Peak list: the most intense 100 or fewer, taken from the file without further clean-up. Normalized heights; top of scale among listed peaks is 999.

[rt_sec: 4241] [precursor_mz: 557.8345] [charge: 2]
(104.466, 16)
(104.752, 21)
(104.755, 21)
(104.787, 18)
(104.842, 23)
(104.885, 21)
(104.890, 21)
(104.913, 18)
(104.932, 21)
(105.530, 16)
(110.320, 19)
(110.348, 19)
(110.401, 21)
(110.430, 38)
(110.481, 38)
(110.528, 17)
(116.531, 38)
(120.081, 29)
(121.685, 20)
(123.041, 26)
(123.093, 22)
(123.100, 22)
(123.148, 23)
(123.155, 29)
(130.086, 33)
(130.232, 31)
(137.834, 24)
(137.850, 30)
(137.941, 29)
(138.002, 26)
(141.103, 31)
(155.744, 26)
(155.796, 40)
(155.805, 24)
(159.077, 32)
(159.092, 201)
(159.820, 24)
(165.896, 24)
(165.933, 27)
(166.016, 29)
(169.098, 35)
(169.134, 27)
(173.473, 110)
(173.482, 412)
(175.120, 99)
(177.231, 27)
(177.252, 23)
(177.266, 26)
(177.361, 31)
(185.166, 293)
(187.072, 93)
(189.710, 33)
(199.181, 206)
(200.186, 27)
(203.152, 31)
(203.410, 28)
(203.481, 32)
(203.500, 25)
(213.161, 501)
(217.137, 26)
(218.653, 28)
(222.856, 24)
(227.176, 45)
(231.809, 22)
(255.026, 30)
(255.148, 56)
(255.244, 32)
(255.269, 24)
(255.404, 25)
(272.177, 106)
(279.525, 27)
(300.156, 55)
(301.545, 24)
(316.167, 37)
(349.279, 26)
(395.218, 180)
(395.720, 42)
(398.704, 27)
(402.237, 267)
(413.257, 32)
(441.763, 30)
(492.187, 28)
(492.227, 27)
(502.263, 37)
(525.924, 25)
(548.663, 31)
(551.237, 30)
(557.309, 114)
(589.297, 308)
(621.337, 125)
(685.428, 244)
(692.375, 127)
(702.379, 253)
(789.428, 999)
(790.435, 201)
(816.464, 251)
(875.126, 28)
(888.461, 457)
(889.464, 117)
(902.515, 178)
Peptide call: VIIPAFAVER - confident, 99%
Formula: C53H87N13O13
Calculated mass: 1113.6546 Da
Precursor mass error: -0.2 ppm
Matched intensity: 36%
Source protein: Metallo-beta-lactamase family protein (DVU_1530, Q72BV4)
Species: Nitratidesulfovibrio vulgaris
Neutral mass: 1113.654 Da
Order not fixed by the main ion series: V1-I2, F6-E9
Peaks accounted for:
- F immonium, 120.081
- y1, 175.120
- a2, 185.166
- b2, 213.161
- internal AVE, 300.156
- internal PAF, 316.167
- y7²⁺, 395.218
- y7²⁺ M+1, 395.720
- y5, 621.337
- y6, 692.375
- y7, 789.428
- y7 M+1, 790.435
- y8, 902.515
Looks chimeric with: LIWLSETPR, 2+, precursor 557.82. Ions: b2 227.176, b3 413.257, y4 502.263, y5 589.297, y6 702.379, y7 888.461

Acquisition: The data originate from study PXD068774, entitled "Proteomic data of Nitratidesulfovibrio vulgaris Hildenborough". The sample material stems from Nitratidesulfovibrio vulgaris str. Hildenborough. The sample: strain: Hildenborough DSM 644; material: whole cell pellet; treatment: no sulfamethoxazole; dose: 0 µM; medium: hydrogen, acetate, sulfate; time: day 31, late stationary phase; extract: tryptic digest of crude extract. enzyme=trypsin. Tandem mass spectra were obtained on Orbitrap Fusion by means of HCD fragmentation.